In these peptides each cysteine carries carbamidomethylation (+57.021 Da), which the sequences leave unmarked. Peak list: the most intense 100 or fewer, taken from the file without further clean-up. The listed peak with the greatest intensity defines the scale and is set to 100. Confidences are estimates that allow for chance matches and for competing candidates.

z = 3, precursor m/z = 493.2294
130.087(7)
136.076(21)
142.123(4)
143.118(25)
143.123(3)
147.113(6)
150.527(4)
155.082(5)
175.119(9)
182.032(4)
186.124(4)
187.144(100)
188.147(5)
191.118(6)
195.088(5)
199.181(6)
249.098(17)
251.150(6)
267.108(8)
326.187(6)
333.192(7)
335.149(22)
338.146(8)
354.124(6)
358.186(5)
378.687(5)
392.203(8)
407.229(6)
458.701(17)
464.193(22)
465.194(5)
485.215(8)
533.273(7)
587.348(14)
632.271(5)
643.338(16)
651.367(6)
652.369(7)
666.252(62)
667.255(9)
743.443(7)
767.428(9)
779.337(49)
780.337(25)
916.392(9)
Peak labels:
- 175.12: y1 +R
- 335.15: y2 +C
- 464.19: y3 +E
- 666.25: y5 +SD
- 779.34: y6 +L
- 916.39: y7 +H
- 458.70: y7 2+
- 632.27: y10 2+ +FAE
- 187.14: a2
- 249.10: internal-EH-H2O
- 251.15: internal-HL
- 267.11: internal-EH
- 338.15: internal-AEH
- 485.22: internal-FAEH
- 188.15: a2 13C
- 465.19: y3 13C
- 667.26: y5 13C
- 780.34: y6 13C
Suggested sequence: TIFAEHLSDECR
Chance of being right: 99%
Modifications: only the fixed ones
Monoisotopic mass: 1476.6667 Da
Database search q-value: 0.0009
Protein: Large ribosomal subunit protein uL3-like (Rpl3l, E9PWZ3)
Precursor neutral mass: 1476.666 Da
Stretches of unproven order: T1-I2, F3-E5, S8-D9

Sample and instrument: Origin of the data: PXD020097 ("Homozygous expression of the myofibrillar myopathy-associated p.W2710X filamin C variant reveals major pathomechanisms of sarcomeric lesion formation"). The sample under study is from Mus musculus. Conditions of this sample: material: soleus muscle fiber sarcoplasm, laser-microdissected; extract: tryptic digest. The digesting enzyme was trypsin. The experiment used Q Exactive as its mass spectrometer.